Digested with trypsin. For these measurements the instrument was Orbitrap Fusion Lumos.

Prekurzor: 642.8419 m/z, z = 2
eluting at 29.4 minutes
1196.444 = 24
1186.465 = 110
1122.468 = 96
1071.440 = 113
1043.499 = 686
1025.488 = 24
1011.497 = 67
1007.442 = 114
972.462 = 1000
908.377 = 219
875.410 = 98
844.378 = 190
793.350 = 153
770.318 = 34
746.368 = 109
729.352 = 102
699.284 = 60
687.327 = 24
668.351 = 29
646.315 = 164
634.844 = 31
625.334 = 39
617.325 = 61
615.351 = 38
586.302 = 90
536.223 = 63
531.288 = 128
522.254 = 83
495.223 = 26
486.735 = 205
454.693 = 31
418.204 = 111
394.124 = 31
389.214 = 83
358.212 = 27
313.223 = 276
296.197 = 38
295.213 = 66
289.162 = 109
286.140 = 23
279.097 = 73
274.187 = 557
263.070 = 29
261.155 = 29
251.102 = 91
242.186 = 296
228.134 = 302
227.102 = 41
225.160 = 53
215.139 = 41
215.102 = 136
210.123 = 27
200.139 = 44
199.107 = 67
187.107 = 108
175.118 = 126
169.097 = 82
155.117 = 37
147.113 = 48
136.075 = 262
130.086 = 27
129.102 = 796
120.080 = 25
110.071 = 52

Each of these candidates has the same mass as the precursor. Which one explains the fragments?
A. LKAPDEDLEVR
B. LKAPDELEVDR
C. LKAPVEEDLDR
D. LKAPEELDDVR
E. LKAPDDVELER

Option: D; peptide: LKAPEELDDVR. Matched b and y ions: 11 for A, 10 for B, 9 for C, 14 for D and 9 for E.

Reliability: 0.99
Labelled peaks: 972.462 -> y(8); 1043.499 -> y(9); 274.187 -> y(2); 242.186 -> b(2); 313.223 -> b(3); 486.735 -> y(8)++; 215.102 -> int DV; 175.118 -> y(1); 746.368 -> y(6); 187.107 -> int DV-CO; 875.410 -> y(7); 586.302 -> y(10)++; 522.254 -> y(9)++; 389.214 -> y(3); 169.097 -> int AP; 1011.497 -> b(9); 199.107 -> int PE-CO; 295.213 -> b(3)-H2O; 617.325 -> y(5); 699.284 -> int PEELDD; 225.160 -> b(2)-NH3; 200.139 -> int KA; 227.102 -> int PE; 296.197 -> b(3)-NH3; 261.155 -> b(5)-H2O++; 1025.488 -> y(9)-H2O